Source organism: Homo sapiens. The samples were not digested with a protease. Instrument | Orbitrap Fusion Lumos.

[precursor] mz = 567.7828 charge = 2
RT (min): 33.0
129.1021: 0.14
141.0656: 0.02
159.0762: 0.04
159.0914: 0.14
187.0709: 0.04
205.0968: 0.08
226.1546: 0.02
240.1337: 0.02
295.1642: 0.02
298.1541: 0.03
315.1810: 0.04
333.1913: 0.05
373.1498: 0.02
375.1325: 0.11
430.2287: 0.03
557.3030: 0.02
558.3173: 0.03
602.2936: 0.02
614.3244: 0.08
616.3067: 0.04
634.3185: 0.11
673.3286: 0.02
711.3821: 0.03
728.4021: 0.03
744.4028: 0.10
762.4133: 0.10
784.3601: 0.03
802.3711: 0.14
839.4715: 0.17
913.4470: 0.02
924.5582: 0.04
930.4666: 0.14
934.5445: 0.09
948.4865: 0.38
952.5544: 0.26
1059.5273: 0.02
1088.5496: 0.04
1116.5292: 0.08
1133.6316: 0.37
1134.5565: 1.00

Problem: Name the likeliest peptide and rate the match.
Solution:
1. GEWKTAEKW, 99%

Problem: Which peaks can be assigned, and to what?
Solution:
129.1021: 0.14 unassigned
141.0656: 0.02 unassigned
159.0762: 0.04 a2+
159.0914: 0.14 imm W
187.0709: 0.04 b2+
205.0968: 0.08 y1+
226.1546: 0.02 unassigned
240.1337: 0.02 unassigned
295.1642: 0.02 unassigned
298.1541: 0.03 unassigned
315.1810: 0.04 y2-H2O+
333.1913: 0.05 y2+
373.1498: 0.02 b3+
375.1325: 0.11 unassigned
430.2287: 0.03 KTAE internal
557.3030: 0.02 unassigned
558.3173: 0.03 unassigned
602.2936: 0.02 b5+
614.3244: 0.08 unassigned
616.3067: 0.04 y5-H2O+
634.3185: 0.11 y5+
673.3286: 0.02 b6+
711.3821: 0.03 unassigned
728.4021: 0.03 unassigned
744.4028: 0.10 y6-H2O+
762.4133: 0.10 y6+
784.3601: 0.03 b7-H2O+
802.3711: 0.14 b7+
839.4715: 0.17 unassigned
913.4470: 0.02 b8-NH3+
924.5582: 0.04 unassigned
930.4666: 0.14 b8+
934.5445: 0.09 unassigned
948.4865: 0.38 y7+
952.5544: 0.26 unassigned
1059.5273: 0.02 y8-H2O+
1088.5496: 0.04 unassigned
1116.5292: 0.08 unassigned
1133.6316: 0.37 unassigned
1134.5565: 1.00 parent+

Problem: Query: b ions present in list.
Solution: b2, b3, b5, b6, b7 and b8.

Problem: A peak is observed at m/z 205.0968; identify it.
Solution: Identity of m/z 205.0968: y1+ - the last residue (W), charge 1+.

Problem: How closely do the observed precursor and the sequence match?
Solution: The calculated m/z equals 567.7826; accordingly, the error equals +0.4 ppm.

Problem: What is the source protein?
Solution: Cell division cycle protein 16 homolog (CDC16, Q13042), residues 416 to 424.